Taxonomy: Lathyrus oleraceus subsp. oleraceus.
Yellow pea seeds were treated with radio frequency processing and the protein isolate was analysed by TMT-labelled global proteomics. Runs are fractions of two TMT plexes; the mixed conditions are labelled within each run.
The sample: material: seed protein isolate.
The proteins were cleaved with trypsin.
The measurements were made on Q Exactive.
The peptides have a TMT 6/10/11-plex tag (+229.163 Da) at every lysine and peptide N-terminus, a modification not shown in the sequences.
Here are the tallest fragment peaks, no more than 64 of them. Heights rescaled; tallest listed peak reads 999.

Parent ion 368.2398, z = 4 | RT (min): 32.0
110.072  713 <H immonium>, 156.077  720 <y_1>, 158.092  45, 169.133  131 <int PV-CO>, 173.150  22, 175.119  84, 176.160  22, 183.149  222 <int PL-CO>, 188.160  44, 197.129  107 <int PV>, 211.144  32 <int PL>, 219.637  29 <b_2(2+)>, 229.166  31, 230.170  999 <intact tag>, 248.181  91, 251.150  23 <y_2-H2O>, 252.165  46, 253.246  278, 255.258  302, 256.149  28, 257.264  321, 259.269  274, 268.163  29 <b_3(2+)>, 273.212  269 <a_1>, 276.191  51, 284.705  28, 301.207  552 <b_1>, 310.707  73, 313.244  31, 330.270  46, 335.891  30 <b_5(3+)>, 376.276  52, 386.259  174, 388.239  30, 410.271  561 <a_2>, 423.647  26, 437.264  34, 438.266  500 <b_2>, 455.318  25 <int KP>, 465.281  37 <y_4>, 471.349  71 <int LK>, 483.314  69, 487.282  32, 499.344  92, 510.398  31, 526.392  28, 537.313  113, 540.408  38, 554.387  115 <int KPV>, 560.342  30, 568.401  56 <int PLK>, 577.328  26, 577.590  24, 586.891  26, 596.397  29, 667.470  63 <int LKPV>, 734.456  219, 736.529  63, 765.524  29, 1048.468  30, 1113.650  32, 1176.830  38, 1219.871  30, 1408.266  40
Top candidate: AHPLKPVIH, probability 0.95
Modified residues: only the fixed ones | Formula: C64[13C]8H118N16[15N]2O14 | Theoretical neutral mass: 1468.9284 Da | Bonds covered: 5 of 8 | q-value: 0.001 | Observed mass: 1468.930 Da